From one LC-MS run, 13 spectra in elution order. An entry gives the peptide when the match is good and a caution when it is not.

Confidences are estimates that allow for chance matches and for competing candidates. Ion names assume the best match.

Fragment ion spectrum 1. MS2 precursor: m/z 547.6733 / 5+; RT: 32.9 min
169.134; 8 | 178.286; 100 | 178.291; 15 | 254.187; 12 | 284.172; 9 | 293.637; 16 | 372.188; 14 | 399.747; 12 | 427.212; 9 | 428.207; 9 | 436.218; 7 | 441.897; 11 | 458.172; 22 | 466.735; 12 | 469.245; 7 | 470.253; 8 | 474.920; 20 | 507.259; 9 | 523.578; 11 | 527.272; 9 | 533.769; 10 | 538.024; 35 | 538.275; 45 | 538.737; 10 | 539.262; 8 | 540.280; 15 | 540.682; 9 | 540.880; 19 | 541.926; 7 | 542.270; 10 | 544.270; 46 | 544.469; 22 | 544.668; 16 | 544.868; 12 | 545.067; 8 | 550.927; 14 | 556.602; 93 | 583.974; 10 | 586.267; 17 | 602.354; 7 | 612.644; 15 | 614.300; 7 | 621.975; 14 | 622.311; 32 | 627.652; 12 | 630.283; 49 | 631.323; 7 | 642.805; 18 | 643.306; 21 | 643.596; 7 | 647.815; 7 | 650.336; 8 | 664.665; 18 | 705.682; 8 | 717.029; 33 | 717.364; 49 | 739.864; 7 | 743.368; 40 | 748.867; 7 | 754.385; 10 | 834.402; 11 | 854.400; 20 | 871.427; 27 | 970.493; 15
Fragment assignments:
y2: 284.172
y3: 470.253
y4: 630.283
y5: 743.368
y5^2+: 372.188
y6: 871.427
y6^2+: 436.218
y7: 970.493
y10^2+: 642.805
y18^3+: 717.029
b5: 458.172
b6: 586.267
b6^2+: 293.637
b16^2+: 834.402
b16^3+: 556.602
b18^3+: 621.975
b19^3+: 664.665
y6-17: 854.400
b14-17^2+: 717.364
precursor-17^5+: 544.270
precursor-17^5+ isotope: 544.469
precursor-17^5+ 2nd isotope: 544.668
precursor-17^5+ 3rd isotope: 544.868
y10^2+ isotope: 643.306
Possible identities: {"M[+15.9949]E[-18.0106]AAGKPTDKPNLVC[+57.0215]GPVQIC[+57.0215]WHK": "about even", "M[+15.9949]EAAGKPTD[-18.0106]KPNLVC[+57.0215]GPVQIC[+57.0215]WHK": "less likely", "M[+15.9949]EAAGKPT[-18.0106]DKPNLVC[+57.0215]GPVQIC[+57.0215]WHK": "less likely"}
These differ only in where the modification sits.

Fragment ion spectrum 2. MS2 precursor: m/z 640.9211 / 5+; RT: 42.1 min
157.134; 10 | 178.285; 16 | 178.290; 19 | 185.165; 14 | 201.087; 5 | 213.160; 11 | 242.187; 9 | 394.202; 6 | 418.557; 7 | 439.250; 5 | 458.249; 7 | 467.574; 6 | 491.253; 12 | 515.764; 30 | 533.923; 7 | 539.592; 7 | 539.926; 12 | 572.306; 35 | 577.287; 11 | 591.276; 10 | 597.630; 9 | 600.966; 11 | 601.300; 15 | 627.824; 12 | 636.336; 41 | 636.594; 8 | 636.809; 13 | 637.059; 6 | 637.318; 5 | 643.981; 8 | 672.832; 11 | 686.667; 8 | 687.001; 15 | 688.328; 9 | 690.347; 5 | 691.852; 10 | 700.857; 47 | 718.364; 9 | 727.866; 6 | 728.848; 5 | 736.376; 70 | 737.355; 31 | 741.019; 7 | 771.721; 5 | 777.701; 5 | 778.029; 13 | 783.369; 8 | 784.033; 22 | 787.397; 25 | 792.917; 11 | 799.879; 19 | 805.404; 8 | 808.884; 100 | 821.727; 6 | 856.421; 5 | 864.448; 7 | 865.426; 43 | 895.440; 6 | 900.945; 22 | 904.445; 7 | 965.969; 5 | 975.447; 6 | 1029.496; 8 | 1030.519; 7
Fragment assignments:
y5: 591.276
y6: 690.347
y7: 787.397
y7^2+: 394.202
y8^2+: 458.249
y9: 1030.519
y9^2+: 515.764
y10^2+: 572.306
y11^2+: 636.336
y12^2+: 700.857
y12^3+: 467.574
y13^2+: 736.376
y13^3+: 491.253
y14^2+: 792.917
y15^2+: 864.448
b11^2+: 637.318
b12^2+: 672.832
b13^2+: 737.355
b14^2+: 808.884
b14^3+: 539.592
b15^2+: 865.426
b15^3+: 577.287
b16^2+: 900.945
b16^3+: 600.966
b17^3+: 643.981
b18^2+: 1029.496
b18^3+: 686.667
b21^3+: 805.404
y11-17^2+: 627.824
y12-18^2+: 691.852
y13-17^2+: 727.866
b13-17^2+: 728.848
b14-18^2+: 799.879
b15-18^2+: 856.421
int AE: 201.087
int KL: 242.187
b14^3+ isotope: 539.926
b16^3+ isotope: 601.300
b18^3+ isotope: 687.001
Possible identities: {"ELSHKLDHEPSAEE[+14.0157]IAEQLDKPVDDVSR": "about even"}

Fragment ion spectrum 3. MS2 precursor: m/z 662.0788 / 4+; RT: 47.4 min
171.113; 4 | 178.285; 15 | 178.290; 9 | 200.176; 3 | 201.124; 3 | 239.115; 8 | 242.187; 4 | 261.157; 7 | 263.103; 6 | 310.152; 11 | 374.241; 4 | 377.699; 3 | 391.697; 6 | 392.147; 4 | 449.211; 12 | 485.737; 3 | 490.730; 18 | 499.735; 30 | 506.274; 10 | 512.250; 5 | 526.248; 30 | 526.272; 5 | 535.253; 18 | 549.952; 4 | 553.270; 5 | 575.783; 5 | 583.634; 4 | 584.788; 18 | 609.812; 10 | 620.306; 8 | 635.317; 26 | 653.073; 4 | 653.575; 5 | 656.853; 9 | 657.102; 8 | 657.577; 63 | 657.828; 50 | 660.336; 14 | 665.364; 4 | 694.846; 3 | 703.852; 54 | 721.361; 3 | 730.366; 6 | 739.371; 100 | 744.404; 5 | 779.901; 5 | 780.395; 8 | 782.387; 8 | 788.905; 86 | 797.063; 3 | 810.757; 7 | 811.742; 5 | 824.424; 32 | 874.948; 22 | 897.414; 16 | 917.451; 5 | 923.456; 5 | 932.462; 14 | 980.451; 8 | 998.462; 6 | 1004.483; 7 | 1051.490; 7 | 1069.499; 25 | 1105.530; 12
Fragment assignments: no ion series assigned
Possible identities: not identified

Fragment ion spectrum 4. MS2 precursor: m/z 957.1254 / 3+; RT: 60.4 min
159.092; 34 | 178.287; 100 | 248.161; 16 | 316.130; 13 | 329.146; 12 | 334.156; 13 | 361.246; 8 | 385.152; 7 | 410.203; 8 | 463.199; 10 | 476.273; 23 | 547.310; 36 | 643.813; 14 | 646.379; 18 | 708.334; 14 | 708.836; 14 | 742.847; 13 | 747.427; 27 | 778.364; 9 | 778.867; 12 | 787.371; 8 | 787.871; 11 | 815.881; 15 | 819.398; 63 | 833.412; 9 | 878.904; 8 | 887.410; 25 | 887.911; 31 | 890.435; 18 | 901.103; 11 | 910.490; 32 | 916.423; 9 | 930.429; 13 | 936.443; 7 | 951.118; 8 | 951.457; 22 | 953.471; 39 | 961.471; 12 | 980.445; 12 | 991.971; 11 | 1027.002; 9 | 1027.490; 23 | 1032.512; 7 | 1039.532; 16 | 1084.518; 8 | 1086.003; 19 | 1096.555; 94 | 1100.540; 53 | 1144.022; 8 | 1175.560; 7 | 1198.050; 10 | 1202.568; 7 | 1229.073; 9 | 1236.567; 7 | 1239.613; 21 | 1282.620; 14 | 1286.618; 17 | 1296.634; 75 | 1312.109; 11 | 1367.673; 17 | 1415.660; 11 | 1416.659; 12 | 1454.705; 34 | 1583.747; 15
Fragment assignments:
y2: 248.161
y3: 361.246
y4: 476.273
y5: 547.310
y6: 646.379
y7: 747.427
y8: 910.490
y9: 1039.532
y10: 1096.555
y11: 1239.613
y12: 1296.634
y13: 1367.673
y14: 1454.705
y15: 1583.747
b4: 329.146
b10: 953.471
b11: 1100.540
b12: 1286.618
b12^2+: 643.813
b13: 1415.660
b13^2+: 708.334
b15^2+: 787.371
b16^2+: 815.881
b17^2+: 887.410
b19^2+: 980.445
y22-18^2+: 1198.050
b10-17: 936.443
b14-18^2+: 742.847
b15-18^2+: 778.364
b17-17^2+: 878.904
precursor-18^3+: 951.118
precursor-17^3+: 951.457
int WE: 316.130
int FW: 334.156
int FWE: 463.199
imm W: 159.092
b13^2+ isotope: 708.836
b15-18^2+ isotope: 778.867
b15^2+ isotope: 787.871
b17^2+ isotope: 887.911
b13 isotope: 1416.659
Possible identities: {"AAGEKPENGVFWESAGE[+14.0157]GEYTVADITK": "highly likely"}
Calculated monoisotopic mass: 2868.3454 Da
Error: +3.1 ppm
Protein match: Chaperone protein HtpG (htpG, P0A6Z5)

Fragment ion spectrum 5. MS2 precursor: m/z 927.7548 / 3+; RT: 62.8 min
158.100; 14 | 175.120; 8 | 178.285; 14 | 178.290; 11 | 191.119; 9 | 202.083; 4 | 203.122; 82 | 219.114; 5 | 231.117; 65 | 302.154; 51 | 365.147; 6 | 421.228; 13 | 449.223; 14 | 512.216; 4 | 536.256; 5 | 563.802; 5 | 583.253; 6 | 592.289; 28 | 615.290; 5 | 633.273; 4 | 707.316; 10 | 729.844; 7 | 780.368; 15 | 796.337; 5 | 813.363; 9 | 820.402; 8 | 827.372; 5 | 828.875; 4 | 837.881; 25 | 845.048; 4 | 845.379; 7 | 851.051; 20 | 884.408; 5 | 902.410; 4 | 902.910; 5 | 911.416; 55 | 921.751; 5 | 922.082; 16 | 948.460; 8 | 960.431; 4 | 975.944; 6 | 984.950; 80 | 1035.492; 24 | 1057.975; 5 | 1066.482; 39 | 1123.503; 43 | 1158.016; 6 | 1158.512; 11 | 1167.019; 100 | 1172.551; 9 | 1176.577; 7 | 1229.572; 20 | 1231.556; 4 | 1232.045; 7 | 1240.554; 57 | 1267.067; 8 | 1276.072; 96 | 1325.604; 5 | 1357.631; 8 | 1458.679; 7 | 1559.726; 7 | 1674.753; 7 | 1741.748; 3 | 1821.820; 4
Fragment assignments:
y1: 175.120
y5: 592.289
y6: 707.316
y7: 820.402
y8: 948.460
y9: 1035.492
y10: 1172.551
y11: 1229.572
y11^2+: 615.290
y12: 1357.631
y13: 1458.679
y13^2+: 729.844
y14: 1559.726
y14^2+: 780.368
y15: 1674.753
y15^2+: 837.881
y16: 1821.820
y16^2+: 911.416
y17^2+: 984.950
y18^2+: 1066.482
y19^2+: 1123.503
y20^2+: 1167.019
y21^2+: 1240.554
y21^3+: 827.372
y22^2+: 1276.072
y22^3+: 851.051
y23^2+: 1325.604
b2: 231.117
b3: 302.154
b4: 449.223
b5: 536.256
b7: 813.363
b8: 960.431
y15-18^2+: 828.875
y16-18^2+: 902.410
y16-17^2+: 902.910
y17-18^2+: 975.944
y18-17^2+: 1057.975
y20-18^2+: 1158.016
y20-17^2+: 1158.512
y21-18^2+: 1231.556
y21-17^2+: 1232.045
y22-18^2+: 1267.067
b6-17: 633.273
b7-17: 796.337
a2: 203.122
a4: 421.228
precursor-18^3+: 921.751
precursor-17^3+: 922.082
int AF-28: 191.119
int SN: 202.083
int AF: 219.114
int SNY: 365.147
int FSNY: 512.216
Possible identities: {"MVAFSNYFFDTTQGHSQIN[+0.9840]GC[+57.0215]TVR": "almost certain"}
Calculated monoisotopic mass: 2780.2323 Da
Error: +3.7 ppm
Protein match: Tryptophanase (tnaA, Q8XB34)

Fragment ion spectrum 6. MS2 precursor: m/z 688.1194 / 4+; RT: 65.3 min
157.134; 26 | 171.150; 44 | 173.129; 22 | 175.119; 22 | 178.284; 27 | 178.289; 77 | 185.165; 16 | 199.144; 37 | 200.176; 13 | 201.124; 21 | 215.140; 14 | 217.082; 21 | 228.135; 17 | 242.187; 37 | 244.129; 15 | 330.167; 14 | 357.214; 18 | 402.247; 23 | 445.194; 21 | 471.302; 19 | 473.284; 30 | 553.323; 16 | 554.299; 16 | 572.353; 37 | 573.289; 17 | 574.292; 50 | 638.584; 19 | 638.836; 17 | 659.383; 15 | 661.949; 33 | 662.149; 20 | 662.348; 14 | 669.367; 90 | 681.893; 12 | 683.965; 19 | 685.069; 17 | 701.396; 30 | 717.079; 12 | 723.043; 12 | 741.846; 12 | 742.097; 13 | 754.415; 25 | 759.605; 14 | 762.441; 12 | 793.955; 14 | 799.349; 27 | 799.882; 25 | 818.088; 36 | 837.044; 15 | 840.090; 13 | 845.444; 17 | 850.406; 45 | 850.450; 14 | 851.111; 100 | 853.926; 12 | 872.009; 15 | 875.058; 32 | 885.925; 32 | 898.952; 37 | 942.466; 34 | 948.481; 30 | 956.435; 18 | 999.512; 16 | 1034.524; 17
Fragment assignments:
y1: 175.119
y15^2+: 799.882
y16^2+: 850.406
y17^2+: 885.925
y18^2+: 942.466
y20^2+: 1034.524
y21^3+: 723.043
y24^3+: 818.088
y25^3+: 851.111
y25^4+: 638.584
b2: 199.144
y17-64^2+: 853.926
a2: 171.150
y25^4+ isotope: 638.836
Possible identities: {"VVVN[+0.9840]GIVALLATGGSTNHTM[+15.9949]HLVAMAR": "highly likely"}
Calculated monoisotopic mass: 2748.4415 Da
Error: +2.5 ppm
Protein match: Phosphogluconate dehydratase (edd, P0ADF7)

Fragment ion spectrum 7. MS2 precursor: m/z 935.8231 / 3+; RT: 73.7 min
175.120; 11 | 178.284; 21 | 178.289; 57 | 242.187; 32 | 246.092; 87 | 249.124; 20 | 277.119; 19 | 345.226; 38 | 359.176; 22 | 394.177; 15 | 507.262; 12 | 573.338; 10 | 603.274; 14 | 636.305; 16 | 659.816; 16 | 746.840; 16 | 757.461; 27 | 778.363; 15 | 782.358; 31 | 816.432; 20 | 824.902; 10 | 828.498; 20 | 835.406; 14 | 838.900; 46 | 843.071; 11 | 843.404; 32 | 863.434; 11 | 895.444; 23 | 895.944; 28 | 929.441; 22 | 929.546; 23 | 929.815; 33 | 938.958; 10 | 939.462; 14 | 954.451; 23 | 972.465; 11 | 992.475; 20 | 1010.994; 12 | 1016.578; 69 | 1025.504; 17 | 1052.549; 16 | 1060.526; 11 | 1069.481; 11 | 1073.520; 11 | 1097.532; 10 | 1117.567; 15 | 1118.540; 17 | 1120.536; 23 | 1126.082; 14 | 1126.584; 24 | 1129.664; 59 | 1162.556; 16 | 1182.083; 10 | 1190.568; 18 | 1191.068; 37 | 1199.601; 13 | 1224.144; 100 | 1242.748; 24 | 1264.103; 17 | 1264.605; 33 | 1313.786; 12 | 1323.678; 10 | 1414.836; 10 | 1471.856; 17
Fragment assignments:
y1: 175.120
y3: 345.226
y5: 573.338
y7: 757.461
y8: 828.498
y9: 929.546
y10: 1016.578
y11: 1129.664
y12: 1242.748
y13: 1313.786
y14: 1414.836
y15: 1471.856
y20^2+: 1052.549
y21^2+: 1126.082
y23^2+: 1224.144
y23^3+: 816.432
b2: 246.092
b3: 359.176
b8: 954.451
b9: 1069.481
b13^2+: 746.840
b14^2+: 782.358
b15^2+: 838.900
b16^2+: 895.444
b17^2+: 938.958
b20^2+: 1060.526
y21-17^2+: 1117.567
precursor-18^3+: 929.815
b16^2+ isotope: 895.944
b17^2+ isotope: 939.462
y21^2+ isotope: 1126.584
Possible identities: {"MNIPVFHDDQHGTAIISTAAILN[+0.9840]GLR": "almost certain"}
Calculated monoisotopic mass: 2804.4279 Da
Error: +7.0 ppm
Protein match: NADP-dependent malic enzyme (maeB, P76558)

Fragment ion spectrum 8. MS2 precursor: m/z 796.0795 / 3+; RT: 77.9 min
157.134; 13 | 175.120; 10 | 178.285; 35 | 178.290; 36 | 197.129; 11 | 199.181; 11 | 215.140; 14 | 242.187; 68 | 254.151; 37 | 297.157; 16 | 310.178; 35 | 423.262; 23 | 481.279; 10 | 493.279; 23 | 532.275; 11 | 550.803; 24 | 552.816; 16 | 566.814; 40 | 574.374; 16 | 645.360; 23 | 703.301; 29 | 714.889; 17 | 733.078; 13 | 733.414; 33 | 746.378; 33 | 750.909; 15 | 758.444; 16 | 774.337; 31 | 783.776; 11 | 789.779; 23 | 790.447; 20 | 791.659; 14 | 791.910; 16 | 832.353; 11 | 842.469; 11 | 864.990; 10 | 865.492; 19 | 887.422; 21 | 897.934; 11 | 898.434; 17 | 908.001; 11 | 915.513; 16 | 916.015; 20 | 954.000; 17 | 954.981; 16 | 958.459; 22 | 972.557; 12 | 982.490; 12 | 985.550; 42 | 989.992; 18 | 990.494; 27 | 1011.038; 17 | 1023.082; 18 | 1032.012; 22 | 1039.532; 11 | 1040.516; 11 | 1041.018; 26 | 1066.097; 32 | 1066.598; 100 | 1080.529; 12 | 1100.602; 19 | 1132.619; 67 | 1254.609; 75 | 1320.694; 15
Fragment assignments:
y2: 310.178
y3: 423.262
y5: 703.301
y6: 774.337
y7: 887.422
y8: 958.459
y11: 1254.609
y18^2+: 1032.012
y19^2+: 1080.529
b5: 574.374
b9: 985.550
b9^2+: 493.279
b10: 1132.619
b10^2+: 566.814
b13^2+: 714.889
b16^2+: 842.469
b18^2+: 982.490
y16-18^2+: 897.934
a2: 199.181
int PAQ: 297.157
int PAQAL: 481.279
y16-18^2+ isotope: 898.434
Possible identities: {"LLPHIPADQFPAQALAC[+47.9847]ELYK": "highly likely"}
Calculated monoisotopic mass: 2385.2039 Da
Error: +5.4 ppm
Protein match: Tryptophanase (tnaA, Q8XB34)

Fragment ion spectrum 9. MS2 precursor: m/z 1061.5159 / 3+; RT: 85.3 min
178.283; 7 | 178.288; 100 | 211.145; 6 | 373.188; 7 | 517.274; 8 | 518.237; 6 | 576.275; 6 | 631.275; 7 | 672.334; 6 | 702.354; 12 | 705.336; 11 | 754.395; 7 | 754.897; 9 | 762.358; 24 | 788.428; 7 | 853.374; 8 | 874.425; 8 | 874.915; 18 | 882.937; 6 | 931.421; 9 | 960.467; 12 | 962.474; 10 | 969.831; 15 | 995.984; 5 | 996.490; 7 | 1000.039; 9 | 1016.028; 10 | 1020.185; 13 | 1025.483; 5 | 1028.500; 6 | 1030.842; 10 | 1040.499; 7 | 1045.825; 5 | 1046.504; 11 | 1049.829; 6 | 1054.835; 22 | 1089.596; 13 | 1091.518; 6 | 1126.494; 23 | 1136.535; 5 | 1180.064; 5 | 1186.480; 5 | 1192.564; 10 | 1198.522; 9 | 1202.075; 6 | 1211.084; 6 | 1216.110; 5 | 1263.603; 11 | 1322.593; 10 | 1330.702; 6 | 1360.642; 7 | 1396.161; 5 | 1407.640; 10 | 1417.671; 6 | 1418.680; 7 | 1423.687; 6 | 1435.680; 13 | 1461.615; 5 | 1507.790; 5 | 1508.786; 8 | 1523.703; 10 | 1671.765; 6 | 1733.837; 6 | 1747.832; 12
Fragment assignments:
y5: 517.274
y7: 705.336
y8: 762.358
y10: 962.474
y11: 1091.518
y12: 1192.564
y13: 1263.603
b13: 1523.703
b15: 1733.837
b16^2+: 960.467
b17^2+: 995.984
b18^2+: 1046.504
b21^2+: 1211.084
b26^2+: 1418.680
b21-18^2+: 1202.075
b17^2+ isotope: 996.490
Possible identities: {"LRTPEYDELFSGDPIWATESIGGMGLDGR": "highly likely"}
Calculated monoisotopic mass: 3181.5026 Da
Error: +7.3 ppm
Protein match: Formate acetyltransferase 1 (pflB, P09373)
Cleavage: one end was not made by the enzyme

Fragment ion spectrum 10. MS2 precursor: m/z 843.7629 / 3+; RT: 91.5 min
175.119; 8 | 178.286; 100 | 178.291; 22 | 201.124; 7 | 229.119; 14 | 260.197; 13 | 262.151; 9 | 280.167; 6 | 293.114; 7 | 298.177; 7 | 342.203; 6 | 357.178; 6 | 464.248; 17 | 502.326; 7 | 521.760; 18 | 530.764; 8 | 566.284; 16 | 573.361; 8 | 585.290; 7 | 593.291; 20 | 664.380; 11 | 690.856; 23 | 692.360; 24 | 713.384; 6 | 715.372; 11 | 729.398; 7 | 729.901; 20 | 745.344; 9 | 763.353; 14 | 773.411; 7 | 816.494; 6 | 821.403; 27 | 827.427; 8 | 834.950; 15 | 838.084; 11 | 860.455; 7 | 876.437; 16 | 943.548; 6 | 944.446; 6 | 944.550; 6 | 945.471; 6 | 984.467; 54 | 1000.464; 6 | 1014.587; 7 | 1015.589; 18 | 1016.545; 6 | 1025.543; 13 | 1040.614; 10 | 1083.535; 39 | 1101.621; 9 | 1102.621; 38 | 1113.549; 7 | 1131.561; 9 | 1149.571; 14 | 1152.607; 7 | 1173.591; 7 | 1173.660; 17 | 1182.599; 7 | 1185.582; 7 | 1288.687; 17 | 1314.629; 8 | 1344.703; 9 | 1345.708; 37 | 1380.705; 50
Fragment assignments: no ion series assigned
Possible identities: unassigned

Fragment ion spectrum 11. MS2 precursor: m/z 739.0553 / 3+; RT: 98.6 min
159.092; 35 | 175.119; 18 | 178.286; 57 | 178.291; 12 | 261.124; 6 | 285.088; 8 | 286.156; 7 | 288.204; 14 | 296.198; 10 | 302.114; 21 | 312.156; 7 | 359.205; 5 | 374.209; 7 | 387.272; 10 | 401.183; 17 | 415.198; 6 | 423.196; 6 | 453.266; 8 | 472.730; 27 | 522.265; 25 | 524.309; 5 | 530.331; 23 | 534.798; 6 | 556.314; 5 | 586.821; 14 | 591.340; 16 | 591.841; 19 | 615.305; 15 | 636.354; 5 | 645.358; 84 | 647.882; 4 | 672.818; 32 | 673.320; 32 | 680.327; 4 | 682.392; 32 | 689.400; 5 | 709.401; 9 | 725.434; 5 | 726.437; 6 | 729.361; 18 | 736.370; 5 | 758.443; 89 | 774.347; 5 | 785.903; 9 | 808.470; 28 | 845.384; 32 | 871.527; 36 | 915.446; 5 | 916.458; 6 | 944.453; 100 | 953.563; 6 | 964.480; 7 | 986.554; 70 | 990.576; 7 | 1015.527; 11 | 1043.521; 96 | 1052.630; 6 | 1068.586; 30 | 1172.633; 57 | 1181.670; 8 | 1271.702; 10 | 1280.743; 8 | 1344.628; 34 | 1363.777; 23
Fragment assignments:
y1: 175.119
y2: 288.204
y3: 387.272
y4: 530.331
y5: 645.358
y6: 758.443
y7: 871.527
y8: 986.554
y9: 1172.633
y9^2+: 586.821
y10: 1271.702
y10^2+: 636.354
b6: 774.347
b7: 845.384
b7^2+: 423.196
b8: 944.453
b8^2+: 472.730
b9: 1043.521
b9^2+: 522.265
b10^2+: 615.305
b11: 1344.628
b11^2+: 672.818
b12^2+: 729.361
b13^2+: 785.903
b16^2+: 964.480
a8: 916.458
a9: 1015.527
int VW: 286.156
int WD: 302.114
int VWD: 401.183
int ERE: 415.198
imm W: 159.092
b11^2+ isotope: 673.320
Possible identities: {"MVEREEAVVWDILDE[+14.0157]VIR": "highly likely"}
Calculated monoisotopic mass: 2214.1355 Da
Error: +3.9 ppm
Protein match: DNA-directed RNA polymerase subunit beta' (rpoC, P0A8T8)

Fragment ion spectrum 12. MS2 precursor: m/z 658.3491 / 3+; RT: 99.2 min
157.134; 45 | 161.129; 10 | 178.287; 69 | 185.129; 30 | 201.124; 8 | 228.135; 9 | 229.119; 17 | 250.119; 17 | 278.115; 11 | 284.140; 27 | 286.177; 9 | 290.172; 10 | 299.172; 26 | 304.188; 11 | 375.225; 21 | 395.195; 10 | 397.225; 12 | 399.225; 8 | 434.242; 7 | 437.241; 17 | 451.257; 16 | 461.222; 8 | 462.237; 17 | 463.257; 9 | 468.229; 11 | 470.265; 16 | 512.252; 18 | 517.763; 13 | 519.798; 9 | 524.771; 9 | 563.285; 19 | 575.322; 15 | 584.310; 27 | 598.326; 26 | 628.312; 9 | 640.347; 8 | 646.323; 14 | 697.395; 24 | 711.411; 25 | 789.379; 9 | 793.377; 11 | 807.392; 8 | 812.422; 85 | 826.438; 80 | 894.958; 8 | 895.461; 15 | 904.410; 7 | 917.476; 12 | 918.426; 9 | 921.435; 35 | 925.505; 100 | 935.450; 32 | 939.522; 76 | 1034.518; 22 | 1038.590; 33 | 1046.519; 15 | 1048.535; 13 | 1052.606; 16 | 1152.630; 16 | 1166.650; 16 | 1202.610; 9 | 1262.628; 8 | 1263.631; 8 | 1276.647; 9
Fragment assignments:
y2: 290.172
y3: 437.241
y4: 584.310
y5: 697.395
y6: 812.422
y7: 925.505
y7^2+: 463.257
y8: 1038.590
y8^2+: 519.798
y9: 1166.650
y14^2+: 894.958
b2: 185.129
b3: 299.172
b4: 462.237
b5: 563.285
b7: 807.392
b8: 935.450
b9: 1048.535
b11: 1276.647
b6-18: 646.323
b7-18: 789.379
b8-17: 918.426
a2: 157.134
a4: 434.242
int LD-28: 201.124
int LN: 228.135
int LD: 229.119
int NY-28: 250.119
int NY: 278.115
int QILD: 470.265
y14^2+ isotope: 895.461
Possible identities: {"ALNYTTE[+14.0157]QILDLFFE[+14.0157]K": "more likely than not", "ALNYTTE[+14.0157]QILDLFFEK[+14.0157]": "less likely"}
These differ only in where the modification sits.
Protein match: DNA-directed RNA polymerase subunit beta (rpoB, P0A8V4)

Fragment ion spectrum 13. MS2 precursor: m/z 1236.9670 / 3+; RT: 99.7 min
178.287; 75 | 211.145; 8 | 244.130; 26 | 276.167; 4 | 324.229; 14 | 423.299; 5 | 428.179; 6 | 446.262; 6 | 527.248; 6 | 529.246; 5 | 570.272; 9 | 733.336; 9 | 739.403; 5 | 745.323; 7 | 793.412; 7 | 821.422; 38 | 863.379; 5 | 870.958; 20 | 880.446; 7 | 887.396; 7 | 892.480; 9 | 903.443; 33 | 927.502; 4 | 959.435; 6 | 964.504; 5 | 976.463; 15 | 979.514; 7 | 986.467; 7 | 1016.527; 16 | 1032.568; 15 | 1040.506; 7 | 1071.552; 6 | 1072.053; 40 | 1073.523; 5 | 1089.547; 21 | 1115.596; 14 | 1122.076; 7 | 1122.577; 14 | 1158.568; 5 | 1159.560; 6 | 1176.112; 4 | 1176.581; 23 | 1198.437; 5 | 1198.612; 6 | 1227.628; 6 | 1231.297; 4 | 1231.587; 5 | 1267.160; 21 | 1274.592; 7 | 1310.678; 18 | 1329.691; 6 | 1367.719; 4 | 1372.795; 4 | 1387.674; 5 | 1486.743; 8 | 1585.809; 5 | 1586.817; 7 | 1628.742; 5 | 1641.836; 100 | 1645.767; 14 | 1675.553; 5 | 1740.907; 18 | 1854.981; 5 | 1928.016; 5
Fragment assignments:
y2: 276.167
y4: 570.272
y5: 733.336
y7: 903.443
y8: 1016.527
y9: 1115.596
y11: 1329.691
y14: 1641.836
y14^2+: 821.422
y15: 1740.907
y15^2+: 870.958
y16^2+: 927.502
y18^2+: 1032.568
y23^2+: 1267.160
y24^2+: 1310.678
b8: 863.379
b9: 976.463
b10: 1089.547
b11: 1176.581
b16: 1645.767
b9-17: 959.435
b11-18: 1158.568
b11-17: 1159.560
b16-17: 1628.742
precursor-17^3+: 1231.297
int PI: 211.145
int PII: 324.229
int PIIV: 423.299
int PSQD: 428.179
int PSQDV: 527.248
Possible identities: {"ALMMSTNNILSPAN[+0.9840]GEPIIVPSQDVVLGLYYMTR": "highly likely"}
Calculated monoisotopic mass: 3707.8613 Da
Error: +4.8 ppm
Protein match: DNA-directed RNA polymerase subunit beta' (rpoC, P0A8T8)

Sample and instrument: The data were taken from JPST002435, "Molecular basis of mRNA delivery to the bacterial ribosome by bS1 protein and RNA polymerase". Derived from Escherichia coli. Sample conditions: fraction: peptide SEC fraction 7. Protein digestion was performed with trypsin. Instrument and fragmentation method: Orbitrap Fusion Lumos, HCD.